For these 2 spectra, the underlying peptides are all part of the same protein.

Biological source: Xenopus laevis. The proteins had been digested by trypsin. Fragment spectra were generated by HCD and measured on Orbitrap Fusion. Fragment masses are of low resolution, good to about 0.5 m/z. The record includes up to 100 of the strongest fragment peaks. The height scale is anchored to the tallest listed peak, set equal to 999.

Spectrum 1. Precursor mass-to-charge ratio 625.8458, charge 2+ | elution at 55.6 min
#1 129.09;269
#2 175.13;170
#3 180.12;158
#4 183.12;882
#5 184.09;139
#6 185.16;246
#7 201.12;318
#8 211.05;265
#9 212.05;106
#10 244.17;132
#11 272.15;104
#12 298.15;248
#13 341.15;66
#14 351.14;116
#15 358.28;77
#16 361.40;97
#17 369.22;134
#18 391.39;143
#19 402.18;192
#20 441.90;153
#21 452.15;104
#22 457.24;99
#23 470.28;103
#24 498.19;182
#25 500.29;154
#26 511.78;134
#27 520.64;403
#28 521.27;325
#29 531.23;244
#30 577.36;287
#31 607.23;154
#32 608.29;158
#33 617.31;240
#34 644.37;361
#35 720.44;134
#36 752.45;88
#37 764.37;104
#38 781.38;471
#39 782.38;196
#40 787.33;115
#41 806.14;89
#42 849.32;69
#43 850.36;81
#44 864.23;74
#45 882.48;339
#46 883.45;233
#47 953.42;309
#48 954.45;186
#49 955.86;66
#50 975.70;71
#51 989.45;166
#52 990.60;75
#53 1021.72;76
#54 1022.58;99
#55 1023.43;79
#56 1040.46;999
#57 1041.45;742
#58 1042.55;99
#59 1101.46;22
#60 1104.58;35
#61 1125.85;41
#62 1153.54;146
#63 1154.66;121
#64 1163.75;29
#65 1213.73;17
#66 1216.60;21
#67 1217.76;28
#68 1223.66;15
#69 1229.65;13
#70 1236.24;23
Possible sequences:
1. PISATHLEINR | firm
Ions assigned:
y1 175.13
a2 183.12
b2 211.05
y2-17 272.15
b3 298.15
a4 341.15
b4-18 351.14
b4 369.22
y6(2+) 391.39
y3 402.18
y7(2+) 441.90
b5-18 452.15
b5 470.28
y9(2+) 520.64
y4 531.23
y10(2+) 577.36
b6 607.23
y5 644.37
b7 720.44
y6-17 764.37
y6 781.38
y6 isotope 782.38
b8 849.32
y7 882.48
y7 isotope 883.45
y8 953.42
y8 isotope 954.45
y9 1040.46
y9 isotope 1041.45
y10 1153.54
y10 isotope 1154.66

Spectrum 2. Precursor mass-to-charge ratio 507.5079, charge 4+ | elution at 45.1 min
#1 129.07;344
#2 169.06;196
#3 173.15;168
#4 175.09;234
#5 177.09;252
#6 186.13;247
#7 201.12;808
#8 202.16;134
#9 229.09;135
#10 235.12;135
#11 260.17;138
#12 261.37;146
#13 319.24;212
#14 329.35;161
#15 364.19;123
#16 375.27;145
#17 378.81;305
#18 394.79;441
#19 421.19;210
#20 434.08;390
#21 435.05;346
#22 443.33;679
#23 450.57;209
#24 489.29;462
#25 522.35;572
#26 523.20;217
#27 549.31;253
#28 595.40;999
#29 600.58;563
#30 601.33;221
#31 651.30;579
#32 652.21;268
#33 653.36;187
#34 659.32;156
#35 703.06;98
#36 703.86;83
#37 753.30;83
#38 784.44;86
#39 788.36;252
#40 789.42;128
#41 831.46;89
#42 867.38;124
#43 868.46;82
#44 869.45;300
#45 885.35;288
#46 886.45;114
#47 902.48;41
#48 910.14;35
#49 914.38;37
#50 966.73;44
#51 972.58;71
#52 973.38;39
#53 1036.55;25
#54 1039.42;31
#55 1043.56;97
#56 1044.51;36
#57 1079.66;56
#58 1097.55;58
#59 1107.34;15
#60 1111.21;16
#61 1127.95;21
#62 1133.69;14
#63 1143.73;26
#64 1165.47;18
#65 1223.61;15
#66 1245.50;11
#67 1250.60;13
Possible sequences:
1. DLHRDFTVASPHEFVTR | firm
Ions assigned:
y1 175.09
a2 201.12
b2 229.09
b5(2+) 319.24
y3 375.27
y6(2+) 394.79
b7(2+) or y7(2+) 443.33
y4 or y9(2+) 522.35
y15(3+) 600.58
y5 651.30
y5 isotope 652.21
y13(2+) or b13(2+) 753.30
b6 784.44
y6 788.36
y6 isotope 789.42
y14(2+) 831.46
b7 or y7 885.35
y8 972.58
y8 isotope 973.38
y9 1043.56
y9 isotope 1044.51

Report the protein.
acetyl-CoA carboxylase (LOC108715603, A0A1L8HZX3).